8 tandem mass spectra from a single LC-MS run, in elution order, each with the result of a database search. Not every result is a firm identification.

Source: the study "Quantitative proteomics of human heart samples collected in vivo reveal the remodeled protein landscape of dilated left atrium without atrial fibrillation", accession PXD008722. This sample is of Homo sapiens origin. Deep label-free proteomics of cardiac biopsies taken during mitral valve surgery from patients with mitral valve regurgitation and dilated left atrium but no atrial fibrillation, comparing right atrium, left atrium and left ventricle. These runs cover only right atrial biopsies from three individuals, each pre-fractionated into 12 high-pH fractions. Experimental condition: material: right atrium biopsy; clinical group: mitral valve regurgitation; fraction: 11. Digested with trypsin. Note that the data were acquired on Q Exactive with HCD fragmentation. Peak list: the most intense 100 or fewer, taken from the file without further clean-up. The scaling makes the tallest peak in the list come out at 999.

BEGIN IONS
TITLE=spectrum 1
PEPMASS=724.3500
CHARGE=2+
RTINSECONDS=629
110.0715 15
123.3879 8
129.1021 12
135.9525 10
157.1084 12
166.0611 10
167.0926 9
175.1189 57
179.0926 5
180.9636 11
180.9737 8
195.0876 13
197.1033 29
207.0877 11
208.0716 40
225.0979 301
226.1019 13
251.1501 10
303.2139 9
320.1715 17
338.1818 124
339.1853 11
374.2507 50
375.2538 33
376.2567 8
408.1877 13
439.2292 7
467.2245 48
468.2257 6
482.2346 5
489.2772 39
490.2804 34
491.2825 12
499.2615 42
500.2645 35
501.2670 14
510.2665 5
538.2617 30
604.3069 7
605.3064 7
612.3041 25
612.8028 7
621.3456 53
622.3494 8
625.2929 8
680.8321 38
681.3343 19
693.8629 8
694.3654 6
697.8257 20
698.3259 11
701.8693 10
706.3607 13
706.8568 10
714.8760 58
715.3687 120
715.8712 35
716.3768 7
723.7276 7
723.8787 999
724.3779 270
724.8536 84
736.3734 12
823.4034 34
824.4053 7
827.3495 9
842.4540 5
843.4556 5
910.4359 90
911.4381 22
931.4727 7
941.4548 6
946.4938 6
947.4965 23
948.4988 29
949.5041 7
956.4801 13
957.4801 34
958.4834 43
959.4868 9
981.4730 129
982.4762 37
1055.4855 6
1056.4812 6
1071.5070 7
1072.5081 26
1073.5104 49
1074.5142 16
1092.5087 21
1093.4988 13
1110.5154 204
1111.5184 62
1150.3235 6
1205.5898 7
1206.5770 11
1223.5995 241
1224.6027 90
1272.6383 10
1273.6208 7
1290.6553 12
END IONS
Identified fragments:
175.1189	y1 +R
303.2139	y2 +K
621.3456	y4 +QW[Trp->Kynurenin]
736.3734	y5 +D
823.4034	y6 +S
910.4359	y7 +S
981.4730	y8 +A
1110.5154	y9 +E
1223.5995	y10 +L
612.3041	y10²⁺
680.8321	y11²⁺ +H
225.0979	b2 +SH
338.1818	b3 +L
467.2245	b4 +E
538.2617	b5 +A
625.2929	b6 +S
827.3495	b8 +SD
157.1084	y1-H2O
482.2346	y8-H2O²⁺
1092.5087	y9-H2O
1093.4988	y9-NH3
1205.5898	y10-H2O
1206.5770	y10-NH3
207.0877	b2-H2O
320.1715	b3-H2O
197.1033	a2
439.2292	a4
510.2665	a5
251.1501	int. HL
110.0715	imm. H
226.1019	b2 13C
339.1853	b3 13C
468.2257	b4 13C
612.8028	y10²⁺ 13C
622.3494	y4 13C
681.3343	y11²⁺ 13C
824.4053	y6 13C
911.4381	y7 13C
982.4762	y8 13C
1111.5184	y9 13C
1224.6027	y10 13C
First choice: SHLEASSDQW[Trp->Kynurenin]KR - 90%
Calculated mass: 1446.6852 Da | Precursor error: +0.2 ppm | Backbone bonds with an ion: 10 of 11 | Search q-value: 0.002 | Protein match: Dystrophin (DMD, P11532) | Measured neutral mass: 1446.685 Da

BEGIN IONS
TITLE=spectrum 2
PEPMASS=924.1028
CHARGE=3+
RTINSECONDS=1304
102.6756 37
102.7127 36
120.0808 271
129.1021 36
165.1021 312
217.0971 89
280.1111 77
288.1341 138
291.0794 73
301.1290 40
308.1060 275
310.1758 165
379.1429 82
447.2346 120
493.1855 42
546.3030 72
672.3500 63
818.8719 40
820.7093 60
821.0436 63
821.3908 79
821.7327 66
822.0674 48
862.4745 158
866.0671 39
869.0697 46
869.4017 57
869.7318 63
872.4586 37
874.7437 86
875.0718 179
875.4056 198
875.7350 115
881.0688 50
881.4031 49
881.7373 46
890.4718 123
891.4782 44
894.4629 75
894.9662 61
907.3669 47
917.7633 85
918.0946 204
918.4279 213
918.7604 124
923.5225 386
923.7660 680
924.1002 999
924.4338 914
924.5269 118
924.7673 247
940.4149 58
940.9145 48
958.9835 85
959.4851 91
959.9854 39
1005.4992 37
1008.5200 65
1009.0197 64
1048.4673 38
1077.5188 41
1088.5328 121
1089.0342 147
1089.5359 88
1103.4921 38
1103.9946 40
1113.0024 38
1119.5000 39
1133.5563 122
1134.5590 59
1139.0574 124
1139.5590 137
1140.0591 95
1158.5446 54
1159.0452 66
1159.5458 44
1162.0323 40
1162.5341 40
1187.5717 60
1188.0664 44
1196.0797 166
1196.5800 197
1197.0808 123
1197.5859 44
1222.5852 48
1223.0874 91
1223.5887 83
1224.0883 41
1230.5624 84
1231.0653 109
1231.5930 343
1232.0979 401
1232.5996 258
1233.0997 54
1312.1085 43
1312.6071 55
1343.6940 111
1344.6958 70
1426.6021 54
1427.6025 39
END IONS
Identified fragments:
310.1758	y2 +YK
447.2346	y3 +H
546.3030	y4 +V
890.4718	y7 +SKE
1005.4992	y8 +D
1133.5563	y10 +GA
1343.6940	y12 +PI
672.3500	y12²⁺
894.4629	y15²⁺ +C[Carbamidomethyl]RK
958.9835	y16²⁺ +E
1008.5200	y17²⁺ +V
1088.5328	y18²⁺ +C[Carbamidomethyl]
1139.0574	y19²⁺ +T
1196.0797	y20²⁺ +N
1231.5930	y21²⁺ +A
874.7437	y22³⁺ +C[Carbamidomethyl]
308.1060	b2 +FC[Carbamidomethyl]
379.1429	b3 +A
493.1855	b4 +N
1426.6021	b11
818.8719	b13²⁺ +PI
940.4149	b16²⁺ +GAD
1162.0323	b20²⁺
1230.5624	b21²⁺ +H
129.1021	y1-H2O
1187.5717	y20-NH3²⁺
1222.5852	y21-H2O²⁺
1223.0874	y21-NH3²⁺
1103.4921	b19-H2O²⁺
280.1111	a2
917.7633	precursor-H2O³⁺
918.0946	precursor-NH3³⁺
923.7660	precursor³⁺
301.1290	int. HY
120.0808	imm. F
875.0718	y22³⁺ 13C
875.4056	y22³⁺ 13C2
875.7350	y22³⁺ 13C3
891.4782	y7 13C
894.9662	y15²⁺ 13C
918.4279	precursor-NH3³⁺ 13C
918.7604	precursor-NH3³⁺ 13C2
924.1002	precursor³⁺ 13C
924.4338	precursor³⁺ 13C2
924.7673	precursor³⁺ 13C3
940.9145	b16²⁺ 13C
959.4851	y16²⁺ 13C
959.9854	y16²⁺ 13C2
1009.0197	y17²⁺ 13C
1089.0342	y18²⁺ 13C
1089.5359	y18²⁺ 13C2
1103.9946	b19-H2O²⁺ 13C
1134.5590	y10 13C
1139.5590	y19²⁺ 13C
1140.0591	y19²⁺ 13C2
1162.5341	b20²⁺ 13C
1188.0664	y20-NH3²⁺ 13C
1196.5800	y20²⁺ 13C
1197.0808	y20²⁺ 13C2
1197.5859	y20²⁺ 13C3
1223.5887	y21-NH3²⁺ 13C
1224.0883	y21-NH3²⁺ 13C2
1231.0653	b21²⁺ 13C
1232.0979	y21²⁺ 13C
1232.5996	y21²⁺ 13C2
1233.0997	y21²⁺ 13C3
1344.6958	y12 13C
1427.6025	b11 13C
First choice: FC[Carbamidomethyl]ANTC[Carbamidomethyl]VEC[Carbamidomethyl]RKPIGADSKEVHYK with an M+1 precursor - 99%
Calculated mass: 2768.2833 Da | Backbone bonds with an ion: 15 of 22 | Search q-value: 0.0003 | Protein match: Four and a half LIM domains protein 1 (FHL1, Q13642) | Measured neutral mass: 2769.287 Da (M+1 peak)

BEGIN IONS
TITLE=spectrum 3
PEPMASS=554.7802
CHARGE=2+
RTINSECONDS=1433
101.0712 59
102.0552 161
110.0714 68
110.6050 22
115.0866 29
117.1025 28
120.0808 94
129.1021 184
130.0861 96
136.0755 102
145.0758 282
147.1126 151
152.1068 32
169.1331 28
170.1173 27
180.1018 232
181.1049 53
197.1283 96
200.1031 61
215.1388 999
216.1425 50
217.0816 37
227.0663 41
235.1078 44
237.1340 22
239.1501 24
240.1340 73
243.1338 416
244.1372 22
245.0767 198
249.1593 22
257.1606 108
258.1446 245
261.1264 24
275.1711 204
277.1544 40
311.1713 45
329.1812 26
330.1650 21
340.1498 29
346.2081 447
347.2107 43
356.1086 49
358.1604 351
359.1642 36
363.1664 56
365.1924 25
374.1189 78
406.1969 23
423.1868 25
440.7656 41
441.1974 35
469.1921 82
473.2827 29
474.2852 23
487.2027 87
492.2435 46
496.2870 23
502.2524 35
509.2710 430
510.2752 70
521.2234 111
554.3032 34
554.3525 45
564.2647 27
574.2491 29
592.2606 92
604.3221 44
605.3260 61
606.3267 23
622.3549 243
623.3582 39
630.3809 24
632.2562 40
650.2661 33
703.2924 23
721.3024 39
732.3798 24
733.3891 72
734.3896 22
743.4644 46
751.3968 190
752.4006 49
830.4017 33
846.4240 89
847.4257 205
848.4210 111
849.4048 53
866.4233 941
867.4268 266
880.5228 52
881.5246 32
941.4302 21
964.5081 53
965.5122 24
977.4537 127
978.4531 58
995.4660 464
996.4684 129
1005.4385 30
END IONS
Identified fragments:
147.1126	y1 +K
275.1711	y2 +Q
346.2081	y3 +A
509.2710	y4 +Y
622.3549	y5 +L
751.3968	y6 +E
866.4233	y7 +D
995.4660	y8 +E
243.1338	b2 +LE
358.1604	b3 +D
487.2027	b4 +E
129.1021	y1-H2O
130.0861	y1-NH3
257.1606	y2-H2O
258.1446	y2-NH3
329.1812	y3-NH3
492.2435	y4-NH3
605.3260	y5-NH3
733.3891	y6-H2O
849.4048	y7-NH3
977.4537	y8-H2O
340.1498	b3-H2O
469.1921	b4-H2O
215.1388	a2
330.1650	a3
200.1031	int. AQ
217.0816	int. ED-CO
227.0663	int. ED-H2O
235.1078	int. YA
245.0767	int. ED
249.1593	int. LY-CO
277.1544	int. LY
356.1086	int. EDE-H2O
363.1664	int. YAQ
374.1189	int. EDE
406.1969	int. ELY
521.2234	int. DELY
101.0712	imm. Q
102.0552	imm. E
136.0755	imm. Y
216.1425	a2 13C
244.1372	b2 13C
347.2107	y3 13C
359.1642	b3 13C
510.2752	y4 13C
606.3267	y5-NH3 13C
623.3582	y5 13C
734.3896	y6-H2O 13C
752.4006	y6 13C
867.4268	y7 13C
978.4531	y8-H2O 13C
996.4684	y8 13C
First choice: LEDELYAQK - 99%
Calculated mass: 1107.5448 Da | Precursor error: +0.9 ppm | Backbone bonds with an ion: 8 of 8 | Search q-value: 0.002 | Measured neutral mass: 1107.546 Da

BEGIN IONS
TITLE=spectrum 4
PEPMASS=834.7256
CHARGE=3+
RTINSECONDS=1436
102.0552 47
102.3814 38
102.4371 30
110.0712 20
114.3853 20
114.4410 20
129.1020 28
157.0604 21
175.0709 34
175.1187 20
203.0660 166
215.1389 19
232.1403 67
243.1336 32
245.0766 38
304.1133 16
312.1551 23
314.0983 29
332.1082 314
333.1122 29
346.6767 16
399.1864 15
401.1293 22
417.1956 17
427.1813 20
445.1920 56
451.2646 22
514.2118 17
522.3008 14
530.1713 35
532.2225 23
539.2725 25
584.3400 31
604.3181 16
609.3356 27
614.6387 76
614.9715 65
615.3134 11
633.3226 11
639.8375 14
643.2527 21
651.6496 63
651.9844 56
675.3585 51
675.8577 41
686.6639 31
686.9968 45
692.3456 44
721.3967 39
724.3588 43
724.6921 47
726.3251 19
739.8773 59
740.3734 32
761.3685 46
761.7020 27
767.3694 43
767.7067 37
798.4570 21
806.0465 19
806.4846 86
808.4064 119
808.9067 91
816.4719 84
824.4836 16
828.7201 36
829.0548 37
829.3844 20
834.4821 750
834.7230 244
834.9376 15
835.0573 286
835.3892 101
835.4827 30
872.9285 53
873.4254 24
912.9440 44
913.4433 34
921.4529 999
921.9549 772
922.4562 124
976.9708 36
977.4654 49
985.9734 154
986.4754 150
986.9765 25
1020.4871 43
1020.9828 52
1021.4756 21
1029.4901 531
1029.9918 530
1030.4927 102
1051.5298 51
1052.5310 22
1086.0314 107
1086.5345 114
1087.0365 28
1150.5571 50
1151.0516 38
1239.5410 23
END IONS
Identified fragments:
175.1187	y1 +R
232.1403	y2 +G
692.3456	y6
346.6767	y6²⁺
1051.5298	y9 +PVY
604.3181	y10²⁺ +R
639.8375	y11²⁺ +A
675.3585	y12²⁺ +A
739.8773	y13²⁺ +E
808.4064	y14²⁺ +H
872.9285	y15²⁺ +E
921.4529	y16²⁺ +P
985.9734	y17²⁺ +E
1029.4901	y18²⁺ +S
1086.0314	y19²⁺ +L
724.3588	y19³⁺
1150.5571	y20²⁺ +E
767.3694	y20³⁺
203.0660	b2 +SD
332.1082	b3 +E
445.1920	b4 +L
532.2225	b5 +S
726.3251	b13²⁺
912.9440	y16-NH3²⁺
976.9708	y17-H2O²⁺
977.4654	y17-NH3²⁺
1020.4871	y18-H2O²⁺
314.0983	b3-H2O
427.1813	b4-H2O
514.2118	b5-H2O
643.2527	b6-H2O
175.0709	a2
304.1133	a3
417.1956	a4
828.7201	precursor-H2O³⁺
834.7230	precursor³⁺
215.1389	int. EL-CO
243.1336	int. EL
245.0766	int. DE
102.0552	imm. E
110.0712	imm. H
333.1122	b3 13C
675.8577	y12²⁺ 13C
724.6921	y19³⁺ 13C
740.3734	y13²⁺ 13C
767.7067	y20³⁺ 13C
808.9067	y14²⁺ 13C
829.0548	precursor-H2O³⁺ 13C
829.3844	precursor-H2O³⁺ 13C2
835.0573	precursor³⁺ 13C
835.3892	precursor³⁺ 13C2
873.4254	y15²⁺ 13C
913.4433	y16-NH3²⁺ 13C
921.9549	y16²⁺ 13C
922.4562	y16²⁺ 13C2
986.4754	y17²⁺ 13C
986.9765	y17²⁺ 13C2
1020.9828	y18-H2O²⁺ 13C
1021.4756	y18-H2O²⁺ 13C2
1029.9918	y18²⁺ 13C
1030.4927	y18²⁺ 13C2
1052.5310	y9 13C
1086.5345	y19²⁺ 13C
1087.0365	y19²⁺ 13C2
1151.0516	y20²⁺ 13C
First choice: SDELSEPEHEAARPVYPPHEGR - 99%
Calculated mass: 2501.1571 Da | Precursor error: -0.9 ppm | Backbone bonds with an ion: 15 of 21 | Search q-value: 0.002 | Protein match: Caveolae-associated protein 4 (CAVIN4, Q5BKX8) | Measured neutral mass: 2501.155 Da

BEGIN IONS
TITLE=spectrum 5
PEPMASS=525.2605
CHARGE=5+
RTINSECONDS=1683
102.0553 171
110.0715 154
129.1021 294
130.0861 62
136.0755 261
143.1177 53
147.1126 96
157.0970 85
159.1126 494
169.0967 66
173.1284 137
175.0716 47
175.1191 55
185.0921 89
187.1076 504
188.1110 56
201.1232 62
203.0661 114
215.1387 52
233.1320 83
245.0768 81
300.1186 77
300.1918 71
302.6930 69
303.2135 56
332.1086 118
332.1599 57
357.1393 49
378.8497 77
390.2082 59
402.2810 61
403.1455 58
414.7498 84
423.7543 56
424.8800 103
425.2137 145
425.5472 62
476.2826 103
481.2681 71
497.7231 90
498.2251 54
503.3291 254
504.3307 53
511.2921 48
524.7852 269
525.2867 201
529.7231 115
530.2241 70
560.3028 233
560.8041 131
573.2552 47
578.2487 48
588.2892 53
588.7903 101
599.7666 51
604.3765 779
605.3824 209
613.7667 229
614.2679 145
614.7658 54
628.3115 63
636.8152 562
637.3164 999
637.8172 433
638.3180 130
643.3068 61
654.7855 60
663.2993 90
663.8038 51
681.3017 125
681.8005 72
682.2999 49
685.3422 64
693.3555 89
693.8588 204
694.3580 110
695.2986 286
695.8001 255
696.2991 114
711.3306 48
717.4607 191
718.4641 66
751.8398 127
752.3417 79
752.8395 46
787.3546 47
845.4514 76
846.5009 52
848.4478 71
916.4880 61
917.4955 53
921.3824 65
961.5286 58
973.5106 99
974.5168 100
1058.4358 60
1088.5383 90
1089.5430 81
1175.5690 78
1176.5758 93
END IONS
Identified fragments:
147.1126	y1 +K
303.2135	y2 +R
402.2810	y3 +V
503.3291	y4 +T
604.3765	y5 +T
302.6930	y5²⁺
717.4607	y6 +I
846.5009	y7 +E
423.7543	y7²⁺
961.5286	y8 +D
481.2681	y8²⁺
560.3028	y10²⁺ +AS
663.2993	b5
921.3824	b7 +EE
1058.4358	b8 +H
529.7231	b8²⁺
578.2487	b9²⁺ +P
613.7667	b10²⁺ +A
695.2986	b11²⁺ +Y
751.8398	b12²⁺ +L
787.3546	b13²⁺ +A
129.1021	y1-H2O
130.0861	y1-NH3
414.7498	y7-H2O²⁺
233.1320	a2
332.1086	int. SDE
332.1599	int. PAY
403.1455	int. ASDE
102.0553	imm. E
110.0715	imm. H
136.0755	imm. Y
504.3307	y4 13C
530.2241	b8²⁺ 13C
560.8041	y10²⁺ 13C
605.3824	y5 13C
614.2679	b10²⁺ 13C
614.7658	b10²⁺ 13C2
695.8001	b11²⁺ 13C
696.2991	b11²⁺ 13C2
718.4641	y6 13C
752.3417	b12²⁺ 13C
752.8395	b12²⁺ 13C2
First choice: M[Oxidation]LKC[Carbamidomethyl]NEEHPAYLASDEITTVRK with an M+1 precursor - 99%
Calculated mass: 2620.2625 Da | Backbone bonds with an ion: 16 of 21 | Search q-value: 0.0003 | Protein match: Dynamin-like GTPase OPA1, mitochondrial (OPA1, O60313) | Measured neutral mass: 2621.266 Da (M+1 peak)

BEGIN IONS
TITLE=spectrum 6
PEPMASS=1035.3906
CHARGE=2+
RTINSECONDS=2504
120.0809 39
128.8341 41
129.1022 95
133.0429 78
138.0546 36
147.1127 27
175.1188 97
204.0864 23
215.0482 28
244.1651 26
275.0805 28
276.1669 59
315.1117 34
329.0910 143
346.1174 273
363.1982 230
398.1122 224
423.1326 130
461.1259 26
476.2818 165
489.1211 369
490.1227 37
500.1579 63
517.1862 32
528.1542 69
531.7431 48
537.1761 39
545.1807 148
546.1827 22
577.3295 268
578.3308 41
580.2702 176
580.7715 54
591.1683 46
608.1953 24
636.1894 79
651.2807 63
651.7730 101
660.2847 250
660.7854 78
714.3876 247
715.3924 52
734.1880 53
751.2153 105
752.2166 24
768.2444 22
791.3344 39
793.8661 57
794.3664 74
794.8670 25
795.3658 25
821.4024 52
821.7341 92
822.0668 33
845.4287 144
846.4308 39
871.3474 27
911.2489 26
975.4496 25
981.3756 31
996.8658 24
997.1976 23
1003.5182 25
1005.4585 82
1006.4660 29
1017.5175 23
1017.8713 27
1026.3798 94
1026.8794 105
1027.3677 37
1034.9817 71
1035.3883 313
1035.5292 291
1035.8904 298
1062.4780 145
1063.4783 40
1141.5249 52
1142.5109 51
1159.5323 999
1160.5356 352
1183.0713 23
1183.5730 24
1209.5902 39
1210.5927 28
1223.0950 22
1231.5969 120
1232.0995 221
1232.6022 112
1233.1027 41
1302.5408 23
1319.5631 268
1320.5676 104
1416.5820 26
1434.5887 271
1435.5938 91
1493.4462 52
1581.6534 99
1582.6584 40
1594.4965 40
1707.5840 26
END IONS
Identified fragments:
175.1188	y1 +R
276.1669	y2 +T
363.1982	y3 +S
476.2818	y4 +L
577.3295	y5 +T
714.3876	y6 +H
845.4287	y7 +M
1005.4585	y8 +C[Carbamidomethyl]
1062.4780	y9 +G
531.7431	y9²⁺
1159.5323	y10 +P
580.2702	y10²⁺
1319.5631	y11 +C[Carbamidomethyl]
660.2847	y11²⁺
1434.5887	y12 +D
1581.6534	y13 +F
791.3344	y13²⁺
871.3474	y14²⁺ +C[Carbamidomethyl]
215.0482	b2 +C[Pyro-carbamidomethyl]A
329.0910	b3 +N
489.1211	b4 +C[Carbamidomethyl]
636.1894	b5 +F
751.2153	b6 +D
911.2489	b7 +C[Carbamidomethyl]
1493.4462	b12
1594.4965	b13 +T
1707.5840	b14 +L
1141.5249	y10-H2O
1142.5109	y10-NH3
1302.5408	y11-NH3
651.2807	y11-H2O²⁺
651.7730	y11-NH3²⁺
1416.5820	y12-H2O
734.1880	b6-NH3
461.1259	a4
608.1953	a5
1026.3798	precursor-H2O²⁺
1035.3883	precursor²⁺
275.0805	int. NC[Carbamidomethyl]
315.1117	int. C[Carbamidomethyl]PG
346.1174	int. ANC[Carbamidomethyl]
423.1326	int. C[Carbamidomethyl]FD
537.1761	int. NC[Carbamidomethyl]FD
120.0809	imm. F
133.0429	imm. C(cam)
490.1227	b4 13C
578.3308	y5 13C
580.7715	y10²⁺ 13C
660.7854	y11²⁺ 13C
715.3924	y6 13C
752.2166	b6 13C
846.4308	y7 13C
1006.4660	y8 13C
1026.8794	precursor-H2O²⁺ 13C
1035.8904	precursor²⁺ 13C
1063.4783	y9 13C
1160.5356	y10 13C
1320.5676	y11 13C
1435.5938	y12 13C
1582.6584	y13 13C
First choice: C[Pyro-carbamidomethyl]ANC[Carbamidomethyl]FDC[Carbamidomethyl]PGC[Carbamidomethyl]MHTLSTR - 75%
Measured neutral mass: 2068.767 Da

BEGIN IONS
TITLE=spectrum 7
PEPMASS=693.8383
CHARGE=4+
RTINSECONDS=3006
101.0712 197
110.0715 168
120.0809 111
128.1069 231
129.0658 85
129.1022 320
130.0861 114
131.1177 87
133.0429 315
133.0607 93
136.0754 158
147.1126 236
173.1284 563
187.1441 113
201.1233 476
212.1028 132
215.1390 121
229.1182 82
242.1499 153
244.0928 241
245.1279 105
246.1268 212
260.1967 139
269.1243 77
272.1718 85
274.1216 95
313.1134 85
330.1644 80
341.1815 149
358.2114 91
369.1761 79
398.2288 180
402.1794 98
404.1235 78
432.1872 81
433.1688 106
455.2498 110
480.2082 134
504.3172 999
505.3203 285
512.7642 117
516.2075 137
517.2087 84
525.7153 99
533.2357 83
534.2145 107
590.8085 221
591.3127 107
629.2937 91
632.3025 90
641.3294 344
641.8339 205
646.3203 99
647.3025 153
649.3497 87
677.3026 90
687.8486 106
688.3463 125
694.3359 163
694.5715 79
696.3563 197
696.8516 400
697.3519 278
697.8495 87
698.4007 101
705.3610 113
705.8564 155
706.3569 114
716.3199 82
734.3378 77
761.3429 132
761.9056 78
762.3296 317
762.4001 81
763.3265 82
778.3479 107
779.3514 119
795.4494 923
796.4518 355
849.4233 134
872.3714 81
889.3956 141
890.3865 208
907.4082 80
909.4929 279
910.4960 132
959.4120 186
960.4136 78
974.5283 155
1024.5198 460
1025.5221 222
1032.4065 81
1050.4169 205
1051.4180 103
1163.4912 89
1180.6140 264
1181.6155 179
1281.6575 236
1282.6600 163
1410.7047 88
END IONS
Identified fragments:
147.1126	y1 +K
260.1967	y2 +I
504.3172	y4 +PF
698.4007	y6 +GH
795.4494	y7 +P
398.2288	y7²⁺
909.4929	y8 +N
455.2498	y8²⁺
1024.5198	y9 +D
512.7642	y9²⁺
1180.6140	y11 +GV
590.8085	y11²⁺
1281.6575	y12 +T
641.3294	y12²⁺
705.3610	y13²⁺ +Q
761.9056	y14²⁺ +I
201.1233	b2 +VT
734.3378	b7
129.1022	y1-H2O
130.0861	y1-NH3
696.3563	y13-H2O²⁺
696.8516	y13-NH3²⁺
716.3199	b7-H2O
173.1284	a2
187.1441	int. TL-CO
212.1028	int. NP
215.1390	int. TL
229.1182	int. LD
242.1499	int. IQ
244.0928	int. DQ
245.1279	int. PF
246.1268	int. C[Carbamidomethyl]I-CO
269.1243	int. NPG
274.1216	int. C[Carbamidomethyl]I
330.1644	int. TLD
358.2114	int. PFI
402.1794	int. QC[Carbamidomethyl]I
404.1235	int. DQC[Carbamidomethyl]
433.1688	int. PN[Deamidated]GY
517.2087	int. LDQC[Carbamidomethyl]
647.3025	int. PN[Deamidated]GYTL
649.3497	int. PGHPFI
101.0712	imm. Q
110.0715	imm. H
120.0809	imm. F
133.0429	imm. C(cam)
136.0754	imm. Y
505.3203	y4 13C
591.3127	y11²⁺ 13C
641.8339	y12²⁺ 13C
697.3519	y13-NH3²⁺ 13C
697.8495	y13-NH3²⁺ 13C2
705.8564	y13²⁺ 13C
706.3569	y13²⁺ 13C2
796.4518	y7 13C
910.4960	y8 13C
1025.5221	y9 13C
1181.6155	y11 13C
1282.6600	y12 13C
First choice: VTPN[Deamidated]GYTLDQC[Carbamidomethyl]IQTGVDNPGHPFIK - 95%
Calculated mass: 2771.3225 Da | Precursor error: +0.6 ppm | Backbone bonds with an ion: 13 of 24 | Protein match: Creatine kinase S-type, mitochondrial (CKMT2, P17540) | Measured neutral mass: 2771.324 Da

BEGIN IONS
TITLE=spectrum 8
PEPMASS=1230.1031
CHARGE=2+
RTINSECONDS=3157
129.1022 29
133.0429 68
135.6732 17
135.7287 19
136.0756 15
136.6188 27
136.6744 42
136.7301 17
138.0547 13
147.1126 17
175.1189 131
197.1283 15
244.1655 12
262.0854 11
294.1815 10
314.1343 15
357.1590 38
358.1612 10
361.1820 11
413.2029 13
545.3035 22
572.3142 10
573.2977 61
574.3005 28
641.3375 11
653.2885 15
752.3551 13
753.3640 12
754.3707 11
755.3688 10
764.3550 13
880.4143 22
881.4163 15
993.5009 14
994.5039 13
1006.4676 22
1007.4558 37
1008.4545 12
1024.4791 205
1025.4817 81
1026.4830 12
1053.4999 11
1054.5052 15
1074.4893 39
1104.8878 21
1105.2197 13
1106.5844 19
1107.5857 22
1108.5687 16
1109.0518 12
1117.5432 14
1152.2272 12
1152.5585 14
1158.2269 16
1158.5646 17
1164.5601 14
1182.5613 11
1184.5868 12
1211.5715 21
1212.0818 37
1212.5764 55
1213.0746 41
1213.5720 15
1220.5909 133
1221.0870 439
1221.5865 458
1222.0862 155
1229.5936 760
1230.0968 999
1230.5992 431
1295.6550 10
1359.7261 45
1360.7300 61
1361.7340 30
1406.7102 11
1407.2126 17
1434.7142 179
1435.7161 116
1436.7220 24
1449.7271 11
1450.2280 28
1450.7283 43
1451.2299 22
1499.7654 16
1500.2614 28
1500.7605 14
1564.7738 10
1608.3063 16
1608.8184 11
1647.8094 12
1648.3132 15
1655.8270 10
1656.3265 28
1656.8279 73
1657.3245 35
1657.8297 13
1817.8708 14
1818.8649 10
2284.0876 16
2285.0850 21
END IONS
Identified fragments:
175.1189	y1 +R
1117.5432	y9
1434.7142	y12 +GFL
1817.8708	y16
641.3375	b5
1024.4791	b9
2284.0876	b20
1006.4676	b9-H2O
1007.4558	b9-NH3
1220.5909	precursor-H2O²⁺
1221.0870	precursor-NH3²⁺
1229.5936	precursor²⁺
133.0429	imm. C(cam)
1008.4545	b9-NH3 13C
1025.4817	b9 13C
1026.4830	b9 13C2
1221.5865	precursor-NH3²⁺ 13C
1222.0862	precursor-NH3²⁺ 13C2
1230.0968	precursor²⁺ 13C
1230.5992	precursor²⁺ 13C2
1435.7161	y12 13C
1436.7220	y12 13C2
1818.8649	y16 13C
2285.0850	b20 13C
First choice: QNREIGPNDGFLAQLC[Carbamidomethyl]QLNDR with an M+1 precursor - 99%
Calculated mass: 2457.1819 Da | Backbone bonds with an ion: 4 of 20 | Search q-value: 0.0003 | Protein match: Dual specificity protein phosphatase 3 (DUSP3, P51452) | Measured neutral mass: 2458.192 Da (M+1 peak)